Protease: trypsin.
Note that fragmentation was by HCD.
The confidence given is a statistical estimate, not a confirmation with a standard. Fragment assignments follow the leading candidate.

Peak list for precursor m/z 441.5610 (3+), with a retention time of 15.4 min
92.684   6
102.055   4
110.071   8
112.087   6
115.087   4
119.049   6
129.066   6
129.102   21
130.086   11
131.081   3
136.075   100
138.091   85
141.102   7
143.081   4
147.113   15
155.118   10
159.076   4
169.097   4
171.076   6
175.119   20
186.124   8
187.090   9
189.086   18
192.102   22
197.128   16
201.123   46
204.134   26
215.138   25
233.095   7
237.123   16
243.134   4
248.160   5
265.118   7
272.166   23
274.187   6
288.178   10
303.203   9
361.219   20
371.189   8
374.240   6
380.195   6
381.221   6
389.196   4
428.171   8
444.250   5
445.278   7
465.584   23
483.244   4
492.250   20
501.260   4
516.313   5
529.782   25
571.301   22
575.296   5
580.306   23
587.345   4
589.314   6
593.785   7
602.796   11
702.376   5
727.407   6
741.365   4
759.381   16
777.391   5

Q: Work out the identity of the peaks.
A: y1-H2O at 129.102, y1-NH3 at 130.086, imm Y at 136.075, y1 at 147.113, y2-H2O at 186.124, y2 at 204.134, a2 at 237.123, b2 at 265.118, y3 at 303.203, y4 at 374.240, y9(2+) at 444.250, y5 at 445.278, y6 at 516.313, y11(2+) at 529.782, y12-H2O(2+) at 571.301, y12(2+) at 580.306, y7 at 587.345, y8 at 702.376

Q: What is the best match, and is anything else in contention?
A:
1. YTGNK(+57.02)DAAAAVGK, 0.85
2. anything else, 0.15

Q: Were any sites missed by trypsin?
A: The peptide contains none.

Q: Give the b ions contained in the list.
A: b2.